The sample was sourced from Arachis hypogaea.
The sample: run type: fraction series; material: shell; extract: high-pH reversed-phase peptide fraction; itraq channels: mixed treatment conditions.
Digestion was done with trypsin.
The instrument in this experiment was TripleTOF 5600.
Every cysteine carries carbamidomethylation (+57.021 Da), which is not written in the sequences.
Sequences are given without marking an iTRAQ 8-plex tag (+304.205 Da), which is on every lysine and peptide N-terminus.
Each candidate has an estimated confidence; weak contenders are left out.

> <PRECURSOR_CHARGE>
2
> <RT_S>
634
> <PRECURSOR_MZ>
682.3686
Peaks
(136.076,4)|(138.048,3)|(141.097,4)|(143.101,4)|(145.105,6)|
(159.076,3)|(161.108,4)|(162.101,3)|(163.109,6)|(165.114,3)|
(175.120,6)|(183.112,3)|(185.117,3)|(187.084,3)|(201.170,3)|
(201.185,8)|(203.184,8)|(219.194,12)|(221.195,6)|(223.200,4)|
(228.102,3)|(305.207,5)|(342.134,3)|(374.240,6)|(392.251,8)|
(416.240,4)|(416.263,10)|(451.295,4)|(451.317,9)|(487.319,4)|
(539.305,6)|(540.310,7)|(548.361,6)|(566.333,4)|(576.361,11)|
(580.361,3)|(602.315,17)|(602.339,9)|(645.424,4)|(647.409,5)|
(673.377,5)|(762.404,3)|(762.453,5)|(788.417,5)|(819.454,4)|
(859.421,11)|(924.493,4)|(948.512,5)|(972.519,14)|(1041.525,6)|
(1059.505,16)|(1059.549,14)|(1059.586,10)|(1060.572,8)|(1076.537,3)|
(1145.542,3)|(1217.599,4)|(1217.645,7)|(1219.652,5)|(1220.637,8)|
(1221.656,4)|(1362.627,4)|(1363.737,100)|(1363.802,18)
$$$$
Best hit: SLAADGEAGIR
Certainty: 0.99
Modifications: only the fixed ones
Theoretical neutral mass: 1362.7410 Da
Precursor error: -13.4 ppm
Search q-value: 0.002
Termini: one end was not made by the enzyme
Assignments:
y6 602.315
y10 972.519
y9 859.421
b3 576.361
y4 416.263
b1 392.251
y1 175.120
a3 548.361
p-H2O^2+ 673.377
b4 647.409
b7 948.512
b6 819.454
b2-H2O 487.319
b9 1076.537